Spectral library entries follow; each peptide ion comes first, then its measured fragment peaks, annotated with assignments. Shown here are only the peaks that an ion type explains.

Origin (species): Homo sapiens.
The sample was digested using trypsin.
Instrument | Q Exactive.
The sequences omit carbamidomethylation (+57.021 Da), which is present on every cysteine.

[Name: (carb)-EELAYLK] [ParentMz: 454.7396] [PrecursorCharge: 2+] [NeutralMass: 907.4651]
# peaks
129.102 : 662 = y1-H2O
130.085 : 228 = y1-NH3
136.075 : 610 = immonium Y
145.061 : 674 = a1
147.113 : 684 = y1
173.055 : 991 = b1
207.112 : 152 = int(AY-CO)
215.138 : 109 = int(EL-CO)
235.107 : 303 = int(AY)
243.134 : 112 = int(EL)
249.159 : 147 = int(YL-CO)
260.196 : 725 = y2
277.154 : 38 = int(YL)
296.160 : 66 = int(ELA-H2O)
302.098 : 188 = b2
314.170 : 289 = int(ELA)
348.192 : 370 = int(LAY)
415.180 : 151 = b3
423.260 : 598 = y3
477.236 : 62 = int(ELAY)
494.297 : 999 = y4
607.379 : 571 = y5
718.415 : 126 = y6-H2O
736.422 : 356 = y6
How sure: probable